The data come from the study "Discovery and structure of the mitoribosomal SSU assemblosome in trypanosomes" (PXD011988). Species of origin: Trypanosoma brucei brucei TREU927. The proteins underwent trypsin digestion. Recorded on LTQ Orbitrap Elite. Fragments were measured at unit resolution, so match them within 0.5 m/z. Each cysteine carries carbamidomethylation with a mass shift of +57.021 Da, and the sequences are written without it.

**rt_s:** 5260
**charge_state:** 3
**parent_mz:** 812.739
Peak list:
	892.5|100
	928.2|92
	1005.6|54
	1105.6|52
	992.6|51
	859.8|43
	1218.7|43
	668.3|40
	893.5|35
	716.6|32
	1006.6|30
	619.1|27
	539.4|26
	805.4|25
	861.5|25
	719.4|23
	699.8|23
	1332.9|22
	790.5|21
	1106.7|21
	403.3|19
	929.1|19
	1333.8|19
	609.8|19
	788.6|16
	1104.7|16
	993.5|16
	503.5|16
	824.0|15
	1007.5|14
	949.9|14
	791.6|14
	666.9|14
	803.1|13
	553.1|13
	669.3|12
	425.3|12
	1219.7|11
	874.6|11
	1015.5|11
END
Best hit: [Gln->pyro-Glu]-QLDLEHAAMLLNVLSHENYSR
Probability: 99%
Modifications: cyclisation to pyroglutamate on the N-terminus | Matched intensity: 85% | Bonds covered: 13 of 20 | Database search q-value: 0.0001 | From protein: Uncharacterized protein (Tb09.160.3220, Q38F80) | Location: 805-825 | Species: Trypanosoma brucei
Explained peaks: 403.3 y6²⁺ | 425.3 y3 | 503.5 y8²⁺ | 539.4 y4 | 609.8 y10²⁺ or b11²⁺ | 619.1 y16³⁺ | 668.3 y5 | 669.3 y5 iso1 | 699.8 y18³⁺ | 716.6 b13²⁺ | 719.4 b6 | 788.6 y13²⁺ | 790.5 b7 | 791.6 b7 iso1 | 805.4 y6 | 824.0 y14²⁺ | 859.8 y15²⁺ | 861.5 b8 | 874.6 y7-H2O | 892.5 y7 | 893.5 y7 iso1 | 928.2 y16²⁺ | 949.9 b17²⁺ | 992.6 y17²⁺ or b9 | 1005.6 y8 | 1104.7 y9 | 1105.6 b10 | 1218.7 y10 or b11 | 1332.9 b12 | 1333.8 b12 iso1